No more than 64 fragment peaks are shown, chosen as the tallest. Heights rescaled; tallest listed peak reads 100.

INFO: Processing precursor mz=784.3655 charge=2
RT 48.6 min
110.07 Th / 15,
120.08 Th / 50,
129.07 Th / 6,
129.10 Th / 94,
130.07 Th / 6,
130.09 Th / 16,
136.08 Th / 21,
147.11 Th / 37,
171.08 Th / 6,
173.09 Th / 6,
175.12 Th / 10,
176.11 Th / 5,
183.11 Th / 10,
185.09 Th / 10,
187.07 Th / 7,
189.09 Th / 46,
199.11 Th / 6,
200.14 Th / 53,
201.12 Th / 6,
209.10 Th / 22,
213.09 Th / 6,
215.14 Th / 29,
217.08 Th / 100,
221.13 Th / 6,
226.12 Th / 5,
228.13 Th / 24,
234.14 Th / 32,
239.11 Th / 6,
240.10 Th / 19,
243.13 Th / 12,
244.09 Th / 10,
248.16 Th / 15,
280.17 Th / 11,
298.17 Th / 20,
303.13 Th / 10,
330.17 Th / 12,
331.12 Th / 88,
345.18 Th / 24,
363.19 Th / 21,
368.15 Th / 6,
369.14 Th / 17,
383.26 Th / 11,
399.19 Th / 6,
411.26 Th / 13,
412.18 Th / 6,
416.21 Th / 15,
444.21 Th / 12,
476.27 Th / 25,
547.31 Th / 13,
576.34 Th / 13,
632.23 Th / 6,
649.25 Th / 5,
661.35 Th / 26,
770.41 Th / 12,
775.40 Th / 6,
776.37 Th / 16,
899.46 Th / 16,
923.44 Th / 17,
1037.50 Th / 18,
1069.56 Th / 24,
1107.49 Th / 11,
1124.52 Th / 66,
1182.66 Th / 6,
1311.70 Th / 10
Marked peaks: 147.11 = y1 +K | 234.14 = y2 +S | 363.19 = y3 +E | 476.27 = y4 +L | 547.31 = y5 +A | 661.35 = y6 +N | 776.37 = y7 +N(deam) | 923.44 = y8 +F | 1037.50 = y9 +N | 1124.52 = y10 +S | 217.08 = b2 +SE | 331.12 = b3 +N | 444.21 = b4 +I | 129.10 = y1-18 | 130.09 = y1-17 | 345.18 = y3-18 | 1107.49 = y10-17 | 189.09 = a2 | 303.13 = a3 | 416.21 = a4 | 183.11 = int. IS-18 | 200.14 = int. NI-28 | 201.12 = int. IS | 215.14 = int. LE-28 | 228.13 = int. NI | 243.13 = int. LE | 244.09 = int. EN | 330.17 = int. LES | 120.08 = imm. F
Candidate peptides: {"SENISNFN(deam)NALESK": "95%"}
Mods: deamidation on N8 | Formula: C65H102N18O27 | Calculated monoisotopic mass: 1566.7162 Da | Precursor error: +0.2 ppm | Cleavages seen: 12 of 13 | Taxon: Homo sapiens | Residues the ladder does not order: S1-E2

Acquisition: The sample under study is from Homo sapiens. The sample: clinical group: rheumatoid arthritis; material: CD14+ monocytes; treatment: tocilizumab; time: 4 months; method: LC-MS/MS Q Exactive. Which fragmentation method? HCD.